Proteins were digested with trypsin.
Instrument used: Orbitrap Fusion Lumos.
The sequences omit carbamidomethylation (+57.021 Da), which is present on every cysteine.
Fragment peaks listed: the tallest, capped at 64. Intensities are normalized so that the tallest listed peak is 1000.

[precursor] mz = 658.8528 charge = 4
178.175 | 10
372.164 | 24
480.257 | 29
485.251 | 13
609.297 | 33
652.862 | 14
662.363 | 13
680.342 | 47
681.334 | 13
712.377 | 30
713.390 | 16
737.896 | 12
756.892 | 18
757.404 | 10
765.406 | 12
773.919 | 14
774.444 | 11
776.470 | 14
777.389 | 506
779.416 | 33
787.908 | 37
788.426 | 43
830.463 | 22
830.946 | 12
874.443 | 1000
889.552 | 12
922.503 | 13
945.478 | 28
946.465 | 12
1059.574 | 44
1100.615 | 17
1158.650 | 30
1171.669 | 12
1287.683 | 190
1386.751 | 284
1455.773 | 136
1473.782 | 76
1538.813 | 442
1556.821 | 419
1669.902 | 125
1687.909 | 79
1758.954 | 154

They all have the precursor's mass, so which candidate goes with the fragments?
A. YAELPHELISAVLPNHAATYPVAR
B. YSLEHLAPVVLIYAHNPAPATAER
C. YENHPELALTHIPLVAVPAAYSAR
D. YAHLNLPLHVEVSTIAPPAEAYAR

The answer is D, YAHLNLPLHVEVSTIAPPAEAYAR. For the b and y ions, the match counts are 1 for A, 0 for B, 0 for C and 16 for D.

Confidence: very strong, 99%
Fragment matches: y4 (480.257) | y5 (609.297) | y6 (680.342) | y7 (777.389) | y8 (874.443) | y9 (945.478) | b3 (372.164) | b4 (485.251) | b6 (712.377) | b9 (1059.574) | b10 (1158.650) | b11 (1287.683) | b12 (1386.751) | b13 (1473.782) | b15 (1687.909) | b16 (1758.954) | b13-H2O (1455.773) | b14-H2O (1556.821) | b15-H2O (1669.902)